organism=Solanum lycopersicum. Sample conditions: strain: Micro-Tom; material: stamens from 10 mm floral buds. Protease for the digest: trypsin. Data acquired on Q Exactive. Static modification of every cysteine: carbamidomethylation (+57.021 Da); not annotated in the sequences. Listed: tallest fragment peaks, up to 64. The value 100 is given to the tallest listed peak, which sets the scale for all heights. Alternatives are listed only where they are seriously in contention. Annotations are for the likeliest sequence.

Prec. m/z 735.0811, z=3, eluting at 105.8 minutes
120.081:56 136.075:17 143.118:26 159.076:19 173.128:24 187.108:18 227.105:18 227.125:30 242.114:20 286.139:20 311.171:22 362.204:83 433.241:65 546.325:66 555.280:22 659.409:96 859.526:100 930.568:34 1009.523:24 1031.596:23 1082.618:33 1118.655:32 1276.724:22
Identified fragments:
362.204,y4
433.241,y5 +A
546.325,y6 +L
659.409,y7 +I
859.526,y9 +SI
930.568,y10 +A
1031.596,y11 +T
1118.655,y12 +S
1276.724,y14 +SA
286.139,b3 +ADV
555.280,b6-H2O
159.076,a2
187.108,VS internal
Candidate: ADVSTVALGISASTASIILAGGTK
ID confidence: fairly confident, 90%
PTMs: none | Formula: C95H167N25O34 | Calculated monoisotopic mass: 2202.2107 Da | Intensity explained: 69% | Bonds covered: 10 of 23 | Neutral mass: 2202.221 Da | Residues whose order the peaks leave open: A1-V3, S4-I10, S11-A12, S16-I17, G21-K24